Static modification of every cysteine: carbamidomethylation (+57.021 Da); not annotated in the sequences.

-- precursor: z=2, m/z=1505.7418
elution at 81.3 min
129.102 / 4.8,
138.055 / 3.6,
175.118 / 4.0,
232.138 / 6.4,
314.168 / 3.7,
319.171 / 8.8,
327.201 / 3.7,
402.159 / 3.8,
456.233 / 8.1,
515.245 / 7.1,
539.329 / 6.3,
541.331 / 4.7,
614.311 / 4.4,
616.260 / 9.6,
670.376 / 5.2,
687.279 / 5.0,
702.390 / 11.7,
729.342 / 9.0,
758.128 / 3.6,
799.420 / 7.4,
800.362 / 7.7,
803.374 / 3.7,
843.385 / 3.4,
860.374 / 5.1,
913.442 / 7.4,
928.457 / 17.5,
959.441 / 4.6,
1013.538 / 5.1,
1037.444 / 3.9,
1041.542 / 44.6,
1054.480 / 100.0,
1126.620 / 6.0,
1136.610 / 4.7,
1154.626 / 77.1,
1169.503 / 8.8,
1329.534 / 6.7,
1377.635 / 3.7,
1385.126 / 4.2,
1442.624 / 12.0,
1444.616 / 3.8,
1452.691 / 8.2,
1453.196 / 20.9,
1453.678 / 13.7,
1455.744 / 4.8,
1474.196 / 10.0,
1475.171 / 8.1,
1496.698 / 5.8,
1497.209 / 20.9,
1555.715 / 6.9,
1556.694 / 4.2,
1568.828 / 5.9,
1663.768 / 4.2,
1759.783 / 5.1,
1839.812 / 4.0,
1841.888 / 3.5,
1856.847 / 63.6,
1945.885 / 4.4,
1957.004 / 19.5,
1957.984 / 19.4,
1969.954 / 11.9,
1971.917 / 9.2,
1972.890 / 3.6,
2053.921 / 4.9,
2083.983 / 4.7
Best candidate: LKGIEEEEILPGFILCDPNNLCHSGR
ID confidence: near certain
Theoretical neutral mass: 3009.4688 Da; Share of listed intensity explained: 68%; Cleavages seen: 20 of 25; Protein match: Eukaryotic peptide chain release factor GTP-binding subunit ERF3A (GSPT1, P15170)
Interpreted peaks: {"y_1": 175.118, "y_2": 232.138, "y_3": 319.171, "y_4": 456.233, "b_5": 541.331, "y_5": 616.260, "b_6": 670.376, "y_6": 729.342, "b_7": 799.420, "y_7": 843.385, "b_8": 928.457, "y_9-NH3": 1037.444, "b_9": 1041.542, "y_9": 1054.480, "b_10-H2O": 1136.610, "b_10": 1154.626, "y_10": 1169.503, "y_11": 1329.534, "y_24²⁺": 1385.126, "y_12": 1442.624, "b_13": 1455.744, "prec-NH3²⁺": 1497.209, "y_13": 1555.715, "b_14": 1568.828, "y_15": 1759.783, "y_16-NH3": 1839.812, "y_16": 1856.847, "b_17": 1957.004, "y_17": 1969.954}

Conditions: Sample species: Homo sapiens. Sample conditions: extract: whole proteome; method: triplex SILAC (light/medium/heavy), basic reversed-phase fractionation, Q Exactive; silac mix: light lenalidomide 1 uM, medium lenalidomide 10 uM, heavy DMSO; fraction: 12. Peptides were generated by digestion with trypsin. Fragmentation | HCD.